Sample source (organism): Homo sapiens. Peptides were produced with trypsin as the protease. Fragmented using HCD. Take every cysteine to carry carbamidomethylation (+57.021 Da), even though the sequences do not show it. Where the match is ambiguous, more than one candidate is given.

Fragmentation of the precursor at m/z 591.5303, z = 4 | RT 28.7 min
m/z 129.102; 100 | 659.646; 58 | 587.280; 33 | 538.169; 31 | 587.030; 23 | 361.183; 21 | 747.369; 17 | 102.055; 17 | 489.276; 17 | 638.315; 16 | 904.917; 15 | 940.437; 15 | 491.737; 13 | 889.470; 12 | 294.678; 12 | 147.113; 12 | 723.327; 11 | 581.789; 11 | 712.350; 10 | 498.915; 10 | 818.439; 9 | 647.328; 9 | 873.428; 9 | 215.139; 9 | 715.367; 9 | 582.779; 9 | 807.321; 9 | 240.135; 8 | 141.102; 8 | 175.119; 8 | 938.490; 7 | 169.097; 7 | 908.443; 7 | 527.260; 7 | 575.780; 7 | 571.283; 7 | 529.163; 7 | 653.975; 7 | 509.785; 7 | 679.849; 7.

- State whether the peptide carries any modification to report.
  Yes. Mods: oxidation on M11.

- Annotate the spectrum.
  y18+++ 659.646; parent-NH3++++ 587.280; parent-H2O++++ 587.030; y3+ 361.183; y13++ 747.369; a1+ 102.055; y4+ 489.276; y11-H2O++ 638.315; y16++ 904.917; y17++ 940.437; y8+ 889.470; y5++ 294.678; b7-H2O+ 723.327; y7+ 818.439; y11++ 647.328; y13-CH4SO++ 715.367; int. PA-CO 141.102; y1+ 175.119; int. PA 169.097; y17-CH4SO++ 908.443

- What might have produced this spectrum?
  EEKPAGEEAEM(ox)EKATEVKGER (prob. 99%)

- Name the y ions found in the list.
  y1, y3, y4, y5, y7, y8, y11, y13, y16, y17 and y18.

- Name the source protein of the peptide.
  CapZ-interacting protein (RCSD1, Q6JBY9), residues 301 to 321.

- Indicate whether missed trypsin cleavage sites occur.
  2 in total, after K13 and K18.